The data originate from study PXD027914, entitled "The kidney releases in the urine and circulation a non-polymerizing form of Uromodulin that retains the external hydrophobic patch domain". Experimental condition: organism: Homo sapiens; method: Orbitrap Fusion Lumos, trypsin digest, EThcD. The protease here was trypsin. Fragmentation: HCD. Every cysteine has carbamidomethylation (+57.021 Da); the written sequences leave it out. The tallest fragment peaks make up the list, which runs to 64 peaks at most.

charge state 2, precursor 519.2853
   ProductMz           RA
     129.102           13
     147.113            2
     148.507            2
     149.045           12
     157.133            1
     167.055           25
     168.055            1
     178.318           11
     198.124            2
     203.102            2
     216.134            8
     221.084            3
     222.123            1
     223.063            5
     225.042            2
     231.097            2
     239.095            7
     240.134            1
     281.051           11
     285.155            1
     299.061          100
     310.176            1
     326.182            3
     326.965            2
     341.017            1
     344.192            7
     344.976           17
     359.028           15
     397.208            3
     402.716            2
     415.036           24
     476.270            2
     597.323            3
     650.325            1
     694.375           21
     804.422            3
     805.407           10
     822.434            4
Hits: {"SKQPSLSYK": "99%"}
Elemental formula: C46H76N12O15
Error: +0.7 ppm
Explained intensity: 25%
Cleavages seen: 6 of 8
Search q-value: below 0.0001
Neutral mass: 1036.556 Da
Stretches of unproven order: S1-K2, S5-L6
Assignments:
m/z 147.113: y1
m/z 310.176: y2
m/z 397.208: y3
m/z 597.323: y5
m/z 694.375: y6
m/z 822.434: y7
m/z 216.134: b2
m/z 344.192: b3
m/z 129.102: y1-H2O
m/z 804.422: y7-H2O
m/z 805.407: y7-NH3
m/z 402.716: y7-H2O^2+
m/z 198.124: b2-H2O
m/z 326.182: b3-H2O